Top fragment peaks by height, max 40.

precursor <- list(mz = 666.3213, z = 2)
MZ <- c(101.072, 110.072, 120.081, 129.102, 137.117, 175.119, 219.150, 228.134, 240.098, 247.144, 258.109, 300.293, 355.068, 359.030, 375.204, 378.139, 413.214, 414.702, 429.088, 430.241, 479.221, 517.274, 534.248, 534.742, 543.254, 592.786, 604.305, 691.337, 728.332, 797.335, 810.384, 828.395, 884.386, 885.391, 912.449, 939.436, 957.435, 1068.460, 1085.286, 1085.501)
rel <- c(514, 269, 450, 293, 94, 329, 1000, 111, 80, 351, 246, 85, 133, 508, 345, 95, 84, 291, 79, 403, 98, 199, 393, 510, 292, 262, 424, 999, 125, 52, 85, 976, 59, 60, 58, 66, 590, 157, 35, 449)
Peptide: FVQEHSSSPGTR, probability 0.99
Elemental formula: C56H86N18O20; Theoretical neutral mass: 1330.6266 Da; Precursor error: +1.1 ppm; Intensity explained: 86%; Bonds covered: 9 of 11; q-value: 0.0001; Protein: RecQ-like DNA helicase BLM (Blm, O88700); Taxon: Mus musculus; Neutral mass: 1330.628 Da; Order taken from the database: P9-T11
What each peak is:
101.072	immonium Q
110.072	immonium H
120.081	immonium F
175.119	y1
219.150	a2
228.134	int. VQ
240.098	int. QE-H2O
247.144	b2
258.109	int. QE
375.204	b3
413.214	y4-NH3
414.702	y8++
430.241	y4
479.221	y9++
517.274	y5
534.248	y10-H2O++
534.742	y10-NH3++
543.254	y10++
592.786	y11++
604.305	y6
691.337	y7
728.332	b6
810.384	y8-H2O
828.395	y8
884.386	b8-H2O
885.391	b8-H2O isotope
939.436	y9-H2O
957.435	y9
1085.501	y10

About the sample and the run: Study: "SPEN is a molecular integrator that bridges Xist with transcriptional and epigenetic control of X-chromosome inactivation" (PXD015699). In terms of species, the sample is from Mus musculus. Sample conditions: material: nuclear extract; extract: GFP-trap immunoprecipitate. Digestion enzyme: trypsin. The fragmentation method was HCD, and the measurements were made on Q Exactive HF-X.